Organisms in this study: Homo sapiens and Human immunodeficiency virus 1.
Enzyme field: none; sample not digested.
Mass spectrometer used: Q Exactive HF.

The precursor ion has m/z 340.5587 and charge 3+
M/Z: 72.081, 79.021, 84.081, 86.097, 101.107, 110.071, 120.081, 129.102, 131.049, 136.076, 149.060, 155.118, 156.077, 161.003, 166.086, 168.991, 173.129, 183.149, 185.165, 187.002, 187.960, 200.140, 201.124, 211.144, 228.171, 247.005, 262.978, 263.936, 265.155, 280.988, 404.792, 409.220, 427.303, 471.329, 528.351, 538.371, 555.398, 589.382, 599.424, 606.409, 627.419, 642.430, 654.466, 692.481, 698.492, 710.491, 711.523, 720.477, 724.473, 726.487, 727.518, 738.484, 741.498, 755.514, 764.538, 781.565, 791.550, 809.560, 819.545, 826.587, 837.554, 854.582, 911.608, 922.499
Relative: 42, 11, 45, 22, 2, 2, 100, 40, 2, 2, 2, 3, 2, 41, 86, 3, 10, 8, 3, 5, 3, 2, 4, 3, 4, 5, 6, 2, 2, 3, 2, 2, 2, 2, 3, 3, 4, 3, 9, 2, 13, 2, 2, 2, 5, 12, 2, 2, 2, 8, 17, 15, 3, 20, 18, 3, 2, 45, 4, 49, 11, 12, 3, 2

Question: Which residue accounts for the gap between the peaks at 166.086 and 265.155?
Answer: Taking the difference yields 99.069, in agreement with valine (V), residue mass 99.068.

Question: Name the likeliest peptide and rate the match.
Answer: KVKAKSIVF
Match confidence: 99%
Next best: none

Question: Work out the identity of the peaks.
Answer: [(166.086, "y1"), (265.155, "y2"), (228.171, "b2"), (427.303, "b4"), (555.398, "b5"), (642.430, "b6"), (755.514, "b7"), (854.582, "b8"), (211.144, "b2-NH3"), (538.371, "b5-NH3"), (738.484, "b7-NH3"), (837.554, "b8-NH3"), (101.107, "a1"), (727.518, "a7"), (826.587, "a8"), (173.129, "internal SI-CO"), (200.140, "internal KA"), (201.124, "internal SI"), (72.081, "immonium V"), (84.081, "immonium K-NH3"), (86.097, "immonium L/I"), (120.081, "immonium F")]

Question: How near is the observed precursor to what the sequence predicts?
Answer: Expected m/z 340.5586; deviation +0.4 ppm.

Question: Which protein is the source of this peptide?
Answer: GTP-binding nuclear protein Ran (RAN, P62826, Homo sapiens), residues 130 to 138.

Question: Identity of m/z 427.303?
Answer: The peak at m/z 427.303 belongs to b4, i.e. the first 4 residues (KVKA), charge 1+.